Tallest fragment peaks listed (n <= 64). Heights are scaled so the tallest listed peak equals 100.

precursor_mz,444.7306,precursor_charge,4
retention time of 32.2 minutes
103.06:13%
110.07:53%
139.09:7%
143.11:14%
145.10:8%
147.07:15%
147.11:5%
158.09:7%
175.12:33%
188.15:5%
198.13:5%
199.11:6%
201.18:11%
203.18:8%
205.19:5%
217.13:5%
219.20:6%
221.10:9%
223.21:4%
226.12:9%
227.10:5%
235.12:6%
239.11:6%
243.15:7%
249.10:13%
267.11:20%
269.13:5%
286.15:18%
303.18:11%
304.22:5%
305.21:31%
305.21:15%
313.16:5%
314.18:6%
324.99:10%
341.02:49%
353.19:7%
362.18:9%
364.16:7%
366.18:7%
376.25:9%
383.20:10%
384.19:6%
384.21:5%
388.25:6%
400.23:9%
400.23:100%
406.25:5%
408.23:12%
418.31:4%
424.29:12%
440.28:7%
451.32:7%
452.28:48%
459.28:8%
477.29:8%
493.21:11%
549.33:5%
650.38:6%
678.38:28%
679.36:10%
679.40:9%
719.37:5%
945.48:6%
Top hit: [+304.2054]-FPEHELGFDPQR (0.99)
Calculated monoisotopic mass: 1774.8945 Da | Precursor mass error: -0.7 ppm | Matched intensity: 34% | Source protein: Hypoxia up-regulated protein 1 (HYOU1, A0ABI7ZPE1)
Interpreted peaks:
110.07	immonium H
452.28	b1+
175.12	y1+
678.38	b3+
286.15	y2-NH3+
305.21	tag ion
424.29	a1+
408.23	b4++
303.18	y2+
383.20	y3-NH3+
400.23	y3+
158.09	y1-NH3+
364.16	int PEH
650.38	a3+
549.33	b2+

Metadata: Material from Felis catus was analysed. Proteins were subjected to digestion with trypsin. Tandem mass spectra were obtained on TripleTOF 5600.